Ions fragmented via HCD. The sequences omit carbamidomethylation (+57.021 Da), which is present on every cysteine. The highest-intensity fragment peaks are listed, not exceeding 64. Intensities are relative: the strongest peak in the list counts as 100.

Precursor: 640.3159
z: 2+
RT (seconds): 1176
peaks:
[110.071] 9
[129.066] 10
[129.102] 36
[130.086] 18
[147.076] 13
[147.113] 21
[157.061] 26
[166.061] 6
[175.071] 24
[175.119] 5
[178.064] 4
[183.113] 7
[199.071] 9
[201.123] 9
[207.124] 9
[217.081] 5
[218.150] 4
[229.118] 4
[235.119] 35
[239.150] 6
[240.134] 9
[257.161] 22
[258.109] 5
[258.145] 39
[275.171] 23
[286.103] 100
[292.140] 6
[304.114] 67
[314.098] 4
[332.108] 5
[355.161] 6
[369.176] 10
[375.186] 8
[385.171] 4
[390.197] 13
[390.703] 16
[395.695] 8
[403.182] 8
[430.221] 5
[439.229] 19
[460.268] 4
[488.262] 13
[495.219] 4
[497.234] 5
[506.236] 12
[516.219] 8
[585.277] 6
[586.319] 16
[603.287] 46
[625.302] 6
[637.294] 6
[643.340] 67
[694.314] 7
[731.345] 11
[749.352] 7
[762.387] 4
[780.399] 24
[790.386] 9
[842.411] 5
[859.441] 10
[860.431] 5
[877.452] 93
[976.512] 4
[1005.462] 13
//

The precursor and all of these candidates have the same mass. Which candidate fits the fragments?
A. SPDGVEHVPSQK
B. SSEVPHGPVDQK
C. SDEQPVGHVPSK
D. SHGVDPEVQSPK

B. Match counts for b and y ions: 3 for A, 16 for B, 2 for C and 1 for D.

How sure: high
Annotation: 147.113 -> y1, 275.171 -> y2, 390.197 -> y3, 586.319 -> y5, 643.340 -> y6, 780.399 -> y7, 390.703 -> y7^2, 877.452 -> y8, 439.229 -> y8^2, 976.512 -> y9, 175.071 -> b2, 304.114 -> b3, 403.182 -> b4, 637.294 -> b6, 694.314 -> b7, 1005.462 -> b10, 129.102 -> y1-H2O, 130.086 -> y1-NH3, 257.161 -> y2-H2O, 258.145 -> y2-NH3, 762.387 -> y7-H2O, 859.441 -> y8-H2O, 860.431 -> y8-NH3, 430.221 -> y8-H2O^2, 157.061 -> b2-H2O, 286.103 -> b3-H2O, 385.171 -> b4-H2O, 147.076 -> a2, 375.186 -> a4, 199.071 -> int. SE-H2O, 201.123 -> int. EV-CO, 207.124 -> int. PH-CO, 217.081 -> int. SE, 229.118 -> int. EV, 235.119 -> int. PH, 292.140 -> int. PHG, 369.176 -> int. GPVD, 488.262 -> int. PHGPV, 603.287 -> int. PHGPVD, 110.071 -> imm(H)